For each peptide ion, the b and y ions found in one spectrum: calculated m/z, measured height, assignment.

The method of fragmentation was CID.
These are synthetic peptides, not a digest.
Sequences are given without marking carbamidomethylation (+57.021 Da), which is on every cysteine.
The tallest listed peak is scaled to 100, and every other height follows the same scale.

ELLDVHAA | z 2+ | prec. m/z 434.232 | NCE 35
peak 243.134 6 b2
peak 298.151 40 y3
peak 313.169 33 y6^2
peak 356.218 8 b3
peak 389.708 9 b7^2
peak 397.219 48 y4
peak 471.245 2 b4
peak 512.246 100 y5
peak 625.330 21 y6

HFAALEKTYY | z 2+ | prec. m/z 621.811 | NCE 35
peak 182.081 6 y1
peak 270.650 2 b5^2
peak 285.135 48 b2
peak 345.145 20 y2
peak 352.169 1 y5^2
peak 356.172 8 b3
peak 399.219 8 b7^2
peak 408.711 3 y6^2
peak 427.209 21 b4
peak 444.229 3 y7^2
peak 446.192 6 y3
peak 449.743 14 b8^2
peak 479.748 2 y8^2
peak 531.274 100 b9^2
peak 540.293 47 b5
peak 553.282 5 y9^2
peak 574.287 15 y4
peak 669.336 48 b6
peak 703.330 15 y5
peak 797.430 39 b7
peak 816.414 15 y6
peak 887.451 25 y7
peak 898.478 17 b8
peak 958.488 54 y8
peak 1061.542 13 b9
peak 1105.556 25 y9

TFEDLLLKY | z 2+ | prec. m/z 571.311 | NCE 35
peak 182.081 30 y1
peak 249.123 27 b2
peak 310.176 36 y2
peak 378.166 7 b3
peak 423.260 24 y3
peak 447.253 1 y7^2
peak 480.774 29 b8^2
peak 493.193 6 b4
peak 520.787 5 y8^2
peak 536.344 17 y4
peak 606.277 11 b5
peak 649.428 7 y5
peak 719.361 32 b6
peak 764.455 20 y6
peak 832.445 100 b7
peak 893.498 98 y7
peak 960.540 73 b8
peak 1040.566 2 y8

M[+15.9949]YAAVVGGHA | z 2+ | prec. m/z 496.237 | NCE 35
peak 220.616 1 y5^2
peak 227.114 5 y2
peak 270.150 1 y6^2
peak 284.135 9 y3
peak 305.669 3 y7^2
peak 311.106 52 b2
peak 341.157 51 y4
peak 382.143 75 b3
peak 422.719 15 y9^2
peak 440.225 83 y5
peak 451.713 27 b9^2
peak 453.180 43 b4
peak 539.294 55 y6
peak 552.249 38 b5
peak 610.331 100 y7
peak 651.317 27 b6
peak 681.368 91 y8
peak 708.339 4 b7
peak 765.360 2 b8
peak 844.431 7 y9

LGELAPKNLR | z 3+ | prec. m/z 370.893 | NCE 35
peak 171.113 3 b2
peak 175.119 1 y1
peak 300.155 2 b3
peak 314.200 4 y5^2
peak 349.719 3 y6^2
peak 355.216 2 b7^2
peak 406.261 5 y7^2
peak 470.782 27 y8^2
peak 499.293 100 y9^2
peak 627.394 2 y5